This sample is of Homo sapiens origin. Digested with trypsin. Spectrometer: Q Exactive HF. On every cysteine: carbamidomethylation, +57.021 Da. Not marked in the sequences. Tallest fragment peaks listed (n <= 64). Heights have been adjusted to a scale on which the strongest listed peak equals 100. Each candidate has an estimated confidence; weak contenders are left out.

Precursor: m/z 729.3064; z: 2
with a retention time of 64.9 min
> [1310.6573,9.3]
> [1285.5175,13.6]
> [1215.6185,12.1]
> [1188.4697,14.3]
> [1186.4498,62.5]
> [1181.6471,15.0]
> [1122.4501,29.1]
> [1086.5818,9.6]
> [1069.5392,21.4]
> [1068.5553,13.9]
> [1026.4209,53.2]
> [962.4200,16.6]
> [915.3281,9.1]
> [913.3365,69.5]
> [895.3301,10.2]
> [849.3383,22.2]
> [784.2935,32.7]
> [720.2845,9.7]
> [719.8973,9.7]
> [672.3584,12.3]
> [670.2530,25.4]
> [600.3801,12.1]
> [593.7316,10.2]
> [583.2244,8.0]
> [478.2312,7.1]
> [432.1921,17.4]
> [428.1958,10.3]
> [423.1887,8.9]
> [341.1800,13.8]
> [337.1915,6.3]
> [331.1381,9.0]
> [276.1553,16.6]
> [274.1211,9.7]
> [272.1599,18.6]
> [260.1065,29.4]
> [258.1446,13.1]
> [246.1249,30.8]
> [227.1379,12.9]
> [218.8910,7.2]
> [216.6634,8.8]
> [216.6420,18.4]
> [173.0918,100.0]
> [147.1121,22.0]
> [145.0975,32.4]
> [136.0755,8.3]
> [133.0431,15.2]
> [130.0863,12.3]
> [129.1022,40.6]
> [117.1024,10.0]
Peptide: TAVCIENSCM[Oxidation]EK
Assignment confidence: confident
Could also be: none
Mods: oxidation on M10 | Elemental formula: C56H96N16O23S3 | Theoretical neutral mass: 1456.5996 Da | Precursor error: -1.0 ppm | Share of listed intensity explained: 73% | Species: Homo sapiens
Peaks accounted for:
173.0918: b_2+
913.3365: y_7+
1186.4498: y_9+
1026.4209: y_8+
129.1022: y_1-H2O+
784.2935: y_6+
145.0975: a_2+
246.1249: CI-CO internal
260.1065: VC internal
1122.4501: y_9-CH4SO+
670.2530: y_5+
849.3383: y_7-CH4SO+
147.1121: y_1+
272.1599: b_3+
432.1921: b_4+
276.1553: y_2+
962.4200: y_8-CH4SO+
133.0431: imm(C(cam))
1285.5175: y_10+
258.1446: y_2-H2O+
130.0863: y_1-NH3+
593.7316: y_9++
895.3301: y_7-H2O+
274.1211: CI internal
423.1887: y_3+
583.2244: y_4+